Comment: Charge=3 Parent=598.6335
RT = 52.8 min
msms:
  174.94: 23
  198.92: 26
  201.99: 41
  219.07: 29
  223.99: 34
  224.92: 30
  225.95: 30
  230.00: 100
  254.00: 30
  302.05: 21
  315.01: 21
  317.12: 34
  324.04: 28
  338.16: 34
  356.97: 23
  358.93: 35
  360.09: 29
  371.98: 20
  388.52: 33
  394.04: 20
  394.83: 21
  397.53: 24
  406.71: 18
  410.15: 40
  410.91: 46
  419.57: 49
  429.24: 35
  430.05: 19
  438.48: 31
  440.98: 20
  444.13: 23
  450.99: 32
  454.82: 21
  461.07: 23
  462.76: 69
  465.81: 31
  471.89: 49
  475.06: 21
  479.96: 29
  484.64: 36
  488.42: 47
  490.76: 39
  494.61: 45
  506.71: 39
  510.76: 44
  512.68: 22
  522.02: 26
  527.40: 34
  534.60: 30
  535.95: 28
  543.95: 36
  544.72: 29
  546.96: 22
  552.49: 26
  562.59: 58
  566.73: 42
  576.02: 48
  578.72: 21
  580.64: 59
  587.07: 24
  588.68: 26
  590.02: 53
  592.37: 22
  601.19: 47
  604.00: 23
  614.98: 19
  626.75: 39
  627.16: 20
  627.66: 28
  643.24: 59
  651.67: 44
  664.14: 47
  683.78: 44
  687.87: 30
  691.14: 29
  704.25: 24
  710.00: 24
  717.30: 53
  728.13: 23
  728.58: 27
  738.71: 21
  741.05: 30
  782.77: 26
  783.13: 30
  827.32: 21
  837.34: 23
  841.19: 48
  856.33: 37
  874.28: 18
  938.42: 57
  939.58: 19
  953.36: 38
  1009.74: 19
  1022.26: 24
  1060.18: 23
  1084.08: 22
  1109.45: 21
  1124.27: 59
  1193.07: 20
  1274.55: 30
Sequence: TQVVNKGEPIQM[Oxidation]DYR (99%)
Mods: oxidation on M12; Calculated monoisotopic mass: 1792.8778 Da; Error: +0.5 ppm; Share of listed intensity explained: 21%; Cleavages seen: 10 of 14; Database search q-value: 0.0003; Species: Cupriavidus necator; Residues whose order the peaks leave open: T1-Q2, Q11-D13
Fragment annotation: 174.94: y(1); 201.99: a(2); 230.00: b(2); 338.16: y(2); 534.60: y(8)^2+; 562.59: y(9)^2+; 626.75: y(10)^2+; 683.78: y(11)^2+; 728.13: y(5); 783.13: y(13)^2+; 841.19: y(6); 856.33: b(8); 938.42: y(7); 939.58: y(7) isotope; 953.36: b(9); 1124.27: y(9)

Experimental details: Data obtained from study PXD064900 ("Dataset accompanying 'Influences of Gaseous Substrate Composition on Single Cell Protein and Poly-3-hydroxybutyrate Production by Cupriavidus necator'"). Organism(s): Cupriavidus necator H16. Sample details: strain: H16 (ATCC 17699); material: cell pellet; medium: defined minimal medium DSM 55 modified. The proteins underwent trypsin digestion. Acquired on Orbitrap Fusion Lumos. Fragment tolerance: 0.5 m/z.